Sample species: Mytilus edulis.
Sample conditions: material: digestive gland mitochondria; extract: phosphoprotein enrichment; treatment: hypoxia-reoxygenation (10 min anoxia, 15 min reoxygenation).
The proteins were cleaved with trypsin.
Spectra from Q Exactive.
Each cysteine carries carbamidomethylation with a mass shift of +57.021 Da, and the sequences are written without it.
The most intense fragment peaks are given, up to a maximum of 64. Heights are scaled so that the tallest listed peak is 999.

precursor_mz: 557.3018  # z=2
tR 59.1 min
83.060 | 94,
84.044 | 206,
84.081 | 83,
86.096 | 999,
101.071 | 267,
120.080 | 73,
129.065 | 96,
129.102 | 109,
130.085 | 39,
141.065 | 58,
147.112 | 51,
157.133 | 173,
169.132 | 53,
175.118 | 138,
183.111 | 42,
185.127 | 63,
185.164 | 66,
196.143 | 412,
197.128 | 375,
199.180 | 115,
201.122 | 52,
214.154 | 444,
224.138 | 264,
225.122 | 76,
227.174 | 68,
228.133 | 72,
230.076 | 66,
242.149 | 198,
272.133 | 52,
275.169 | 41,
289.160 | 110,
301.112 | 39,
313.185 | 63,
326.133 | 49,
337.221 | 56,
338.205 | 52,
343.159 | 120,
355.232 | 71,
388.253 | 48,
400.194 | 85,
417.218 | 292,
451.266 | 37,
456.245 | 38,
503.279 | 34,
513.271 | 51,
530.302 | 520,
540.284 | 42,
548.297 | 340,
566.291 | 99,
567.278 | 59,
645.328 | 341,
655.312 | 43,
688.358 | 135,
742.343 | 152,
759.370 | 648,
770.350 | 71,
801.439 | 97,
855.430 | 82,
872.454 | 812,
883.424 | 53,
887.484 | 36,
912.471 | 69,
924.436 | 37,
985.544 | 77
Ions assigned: {"y1+ +R": 175.12, "y2+ +N": 289.16, "y3+ +Q": 417.22, "y4+ +I": 530.30, "y5+ +D": 645.33, "y6+ +N": 759.37, "y7+ +L": 872.45, "y8+ +L": 985.54, "b2+ +QL": 242.15, "b3+ +L": 355.23, "y2-NH3+": 272.13, "y3-NH3+": 400.19, "y4-NH3+": 513.27, "y6-NH3+": 742.34, "y7-NH3+": 855.43, "b2-H2O+": 224.14, "b2-NH3+": 225.12, "b3-H2O+": 337.22, "b3-NH3+": 338.21, "b4-H2O+": 451.27, "b5-H2O+": 566.29, "b5-NH3+": 567.28, "a1+": 101.07, "a2+": 214.15, "precursor-H2O++": 548.30, "int(LL-CO)": 199.18, "int(LL)": 227.17, "int(LN)": 228.13, "int(ND)": 230.08, "int(LND)": 343.16, "int(LLND)": 456.25, "imm. Q-NH3": 84.04, "imm. L/I": 86.10}
Possible sequences: {"QLLNDIQNR": "99%"}
Modified residues: none | Molecular formula: C46H80N16O16 | Precursor mass error: -4.3 ppm | Explained intensity: 72% | Cleavages seen: 8 of 8 | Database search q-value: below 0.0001 | Source protein: LMAN1 (MEDL_21313, A0A8S3REJ3) | Protein positions: 744-752 | Neutral mass: 1112.589 Da